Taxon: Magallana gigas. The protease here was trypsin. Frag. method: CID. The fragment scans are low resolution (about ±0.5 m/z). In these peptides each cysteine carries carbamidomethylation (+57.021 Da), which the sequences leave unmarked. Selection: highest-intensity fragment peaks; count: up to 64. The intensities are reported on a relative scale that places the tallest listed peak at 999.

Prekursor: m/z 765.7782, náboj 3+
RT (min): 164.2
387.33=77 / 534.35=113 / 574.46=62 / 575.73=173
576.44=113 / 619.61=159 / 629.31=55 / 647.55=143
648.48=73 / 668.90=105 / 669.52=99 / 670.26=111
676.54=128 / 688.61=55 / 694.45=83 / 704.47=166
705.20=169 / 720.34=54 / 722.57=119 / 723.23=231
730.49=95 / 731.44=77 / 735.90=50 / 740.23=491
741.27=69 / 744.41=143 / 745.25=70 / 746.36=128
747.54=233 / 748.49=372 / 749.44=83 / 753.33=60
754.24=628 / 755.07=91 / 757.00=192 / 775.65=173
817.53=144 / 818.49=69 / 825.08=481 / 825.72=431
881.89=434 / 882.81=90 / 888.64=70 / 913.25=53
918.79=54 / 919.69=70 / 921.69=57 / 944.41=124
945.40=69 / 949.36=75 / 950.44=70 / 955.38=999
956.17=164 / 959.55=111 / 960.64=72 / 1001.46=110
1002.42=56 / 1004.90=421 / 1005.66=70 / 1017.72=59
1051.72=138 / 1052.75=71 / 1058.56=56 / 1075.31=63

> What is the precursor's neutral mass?
The expression (m/z − 1.00728) × 3 evaluates to 2294.313 Da.

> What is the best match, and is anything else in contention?
[+42.0106]-SSAVM[+15.9949]IVAAAVSVPFIAILLHK
How sure: firm, 99%

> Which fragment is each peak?
694.45 -> y6; 1051.72 -> y9 +PFI; 619.61 -> y11(2+) +SV; 668.90 -> y12(2+) +V; 704.47 -> y13(2+) +A; 740.23 -> y14(2+) +A; 775.65 -> y15(2+) +A; 825.08 -> y16(2+) +V; 881.89 -> y17(2+) +I; 955.38 -> y18(2+) +M[+15.9949]; 1004.90 -> y19(2+) +V; 670.26 -> y19(3+); 387.33 -> b4; 534.35 -> b5 +M[+15.9949]; 647.55 -> b6 +I; 746.36 -> b7 +V; 817.53 -> b8 +A; 888.64 -> b9 +A; 959.55 -> b10 +A; 1058.56 -> b11 +V; 676.54 -> y6-18; 629.31 -> b6-18; 648.48 -> b6 iso1; 818.49 -> b8 iso1; 960.64 -> b10 iso1; 1052.75 -> y9 iso1

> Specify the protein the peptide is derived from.
Glycosyltransferase 2-like domain-containing protein (A0A8W8LL96), residues 2 to 23.

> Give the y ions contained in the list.
y6, y9, y11, y12, y13, y14, y15, y16, y17, y18 and y19.

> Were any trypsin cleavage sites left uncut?
No, none.

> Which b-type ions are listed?
b4, b5, b6, b7, b8, b9, b10 and b11.